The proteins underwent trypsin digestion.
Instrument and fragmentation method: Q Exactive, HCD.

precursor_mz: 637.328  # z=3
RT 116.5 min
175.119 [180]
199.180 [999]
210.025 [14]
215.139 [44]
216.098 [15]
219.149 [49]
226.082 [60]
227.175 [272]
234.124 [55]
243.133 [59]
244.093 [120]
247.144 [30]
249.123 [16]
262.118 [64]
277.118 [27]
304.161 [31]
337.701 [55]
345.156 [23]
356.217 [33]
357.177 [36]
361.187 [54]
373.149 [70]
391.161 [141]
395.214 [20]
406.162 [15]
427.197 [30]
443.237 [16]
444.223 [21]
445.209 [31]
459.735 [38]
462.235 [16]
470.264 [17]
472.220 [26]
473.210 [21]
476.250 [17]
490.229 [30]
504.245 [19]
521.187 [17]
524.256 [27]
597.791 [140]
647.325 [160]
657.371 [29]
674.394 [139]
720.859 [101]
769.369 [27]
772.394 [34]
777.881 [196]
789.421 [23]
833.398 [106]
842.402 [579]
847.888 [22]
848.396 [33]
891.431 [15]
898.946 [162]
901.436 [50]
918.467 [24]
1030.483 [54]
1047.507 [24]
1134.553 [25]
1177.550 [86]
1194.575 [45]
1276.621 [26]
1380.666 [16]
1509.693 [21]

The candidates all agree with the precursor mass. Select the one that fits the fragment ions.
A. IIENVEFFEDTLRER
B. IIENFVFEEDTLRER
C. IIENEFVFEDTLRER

Best fit: B
Matched b and y fragment ions: 15 for A, 20 for B and 15 for C.

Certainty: 99%
Matched peaks: 175.119 = y1; 199.180 = a2; 215.139 = int. TL; 216.098 = int. EN-CO; 219.149 = int. FV-CO; 226.082 = int. EN-H2O; 227.175 = b2; 234.124 = int. NF-CO; 243.133 = int. IE; 244.093 = int. EN; 247.144 = int. FV; 249.123 = int. FE-CO; 262.118 = int. NF; 277.118 = int. FE; 304.161 = y2; 337.701 = y5 2+; 356.217 = b3; 357.177 = int. IEN; 361.187 = int. NFV; 373.149 = int. ENF-H2O; 391.161 = int. ENF; 395.214 = y6 2+; 406.162 = int. FEE; 443.237 = y3-NH3; 459.735 = y7 2+; 470.264 = b4; 490.229 = int. ENFV; 504.245 = int. IENF; 521.187 = int. FEED; 524.256 = y8 2+; 597.791 = y9 2+; 647.325 = y10 2+; 657.371 = y5-NH3; 674.394 = y5; 720.859 = y11 2+; 769.369 = y12-NH3 2+; 772.394 = y6-NH3; 777.881 = y12 2+; 789.421 = y6; 833.398 = y13-H2O 2+; 842.402 = y13 2+; 898.946 = y14 2+; 901.436 = y7-NH3; 918.467 = y7; 1030.483 = y8-NH3; 1047.507 = y8; 1177.550 = y9-NH3; 1194.575 = y9; 1276.621 = y10-NH3